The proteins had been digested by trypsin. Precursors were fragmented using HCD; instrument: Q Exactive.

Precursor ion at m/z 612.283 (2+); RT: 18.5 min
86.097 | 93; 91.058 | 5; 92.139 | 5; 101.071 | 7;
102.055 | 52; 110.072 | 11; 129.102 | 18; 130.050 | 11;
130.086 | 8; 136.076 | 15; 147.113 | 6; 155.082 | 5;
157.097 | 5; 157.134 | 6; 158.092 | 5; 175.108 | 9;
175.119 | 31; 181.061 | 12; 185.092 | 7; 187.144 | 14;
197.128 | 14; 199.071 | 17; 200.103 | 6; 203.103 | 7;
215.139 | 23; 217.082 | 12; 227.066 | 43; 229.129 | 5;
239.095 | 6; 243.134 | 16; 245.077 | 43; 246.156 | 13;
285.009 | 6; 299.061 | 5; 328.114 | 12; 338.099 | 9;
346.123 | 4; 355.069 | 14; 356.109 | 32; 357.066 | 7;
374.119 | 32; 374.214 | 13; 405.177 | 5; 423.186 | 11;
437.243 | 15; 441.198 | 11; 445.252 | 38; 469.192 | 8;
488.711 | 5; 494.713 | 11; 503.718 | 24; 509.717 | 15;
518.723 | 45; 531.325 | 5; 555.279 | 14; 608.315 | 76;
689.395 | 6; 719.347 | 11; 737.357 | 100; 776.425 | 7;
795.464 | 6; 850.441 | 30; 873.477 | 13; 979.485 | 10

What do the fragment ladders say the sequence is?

For the precursor at m/z 612.283 in charge state 2+, the neutral mass is 1222.551 Da.

y series, read from the C-terminus, starting from water plus a proton (19.018):
y1 175.119: +156.101 = R
y2 246.156: +71.037 = A
y3 374.214: +128.058 = Q
y4 445.252: +71.038 = A
y5 608.315: +163.063 = Y
y6 737.357: +129.042 = E
y7 850.441: +113.084 = L/I
y8 979.485: +129.044 = E
Delta (MH+ - last y): 244.07 = tentatively D + E, or M(+15.99) + P, order unknown

b fragments, read from the N-terminus, starting with one proton (1.007):
b2 245.077: +244.070 = tentatively D + E, or M(+15.99) + P, order unknown
b3 374.119: +129.042 = E

Sequence with mass gaps: [244.070 Da]ELEYAQAR. L = Leu or Ile.

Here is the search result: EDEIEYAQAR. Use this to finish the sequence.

ED accounts for the 244.070 gap (calc. 244.070).
Its calculated mass is 1222.547 Da, and the precursor gives 1222.551.

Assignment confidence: almost certain, 99%
Interpreted peaks:
737.357 → y6
86.097 → immonium L/I
608.315 → y5
102.055 → a1
227.066 → b2-H2O
245.077 → b2
445.252 → y4
374.119 → b3
356.109 → b3-H2O
175.119 → y1
850.441 → y7
215.139 → int. EI-CO
243.134 → int. EI
136.076 → immonium Y
374.214 → y3
246.156 → y2
217.082 → a2
719.347 → y6-H2O
979.485 → y8
469.192 → b4-H2O
101.071 → immonium Q
200.103 → int. AQ
158.092 → y1-NH3
229.129 → y2-NH3
346.123 → a3